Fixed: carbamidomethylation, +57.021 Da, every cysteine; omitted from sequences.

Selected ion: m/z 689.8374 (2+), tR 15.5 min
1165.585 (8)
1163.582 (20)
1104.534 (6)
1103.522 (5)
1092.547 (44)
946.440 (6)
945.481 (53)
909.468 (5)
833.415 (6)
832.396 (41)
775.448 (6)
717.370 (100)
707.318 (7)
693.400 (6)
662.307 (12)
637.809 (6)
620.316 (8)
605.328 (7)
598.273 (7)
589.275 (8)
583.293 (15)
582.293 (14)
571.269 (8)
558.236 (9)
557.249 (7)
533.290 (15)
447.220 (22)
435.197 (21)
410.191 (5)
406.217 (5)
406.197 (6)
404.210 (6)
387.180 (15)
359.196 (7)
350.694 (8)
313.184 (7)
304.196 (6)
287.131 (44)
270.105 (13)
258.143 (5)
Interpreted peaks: [(717.370, "y6"), (945.481, "y8"), (287.131, "b3"), (1092.547, "y9"), (832.396, "y7"), (447.220, "internal AFLD"), (1163.582, "y10"), (533.290, "y4"), (387.180, "y3-18"), (582.293, "y10^2"), (270.105, "b3-17"), (662.307, "b6"), (571.269, "internal PSKEE"), (620.316, "y5"), (313.184, "internal PSK"), (1104.534, "b10 13C"), (637.809, "y11-17^2"), (258.143, "y2-18"), (1103.522, "b10")]
First choice: SQAFLDPSKEEK
Posterior probability: 99%
Modifications: none | Formula: C60H95N15O22 | Error: -12.6 ppm | Backbone bonds with an ion: 8 of 11 | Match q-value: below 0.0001 | Observed mass: 1377.660 Da | Residues whose order the peaks leave open: S1-Q2, K9-E10, E11-K12

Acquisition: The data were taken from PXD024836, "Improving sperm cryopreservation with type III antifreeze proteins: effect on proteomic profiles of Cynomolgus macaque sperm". Sample conditions: organism: Macaca fascicularis; material: sperm. Digestion protease: trypsin. Acquired on timsTOF Pro.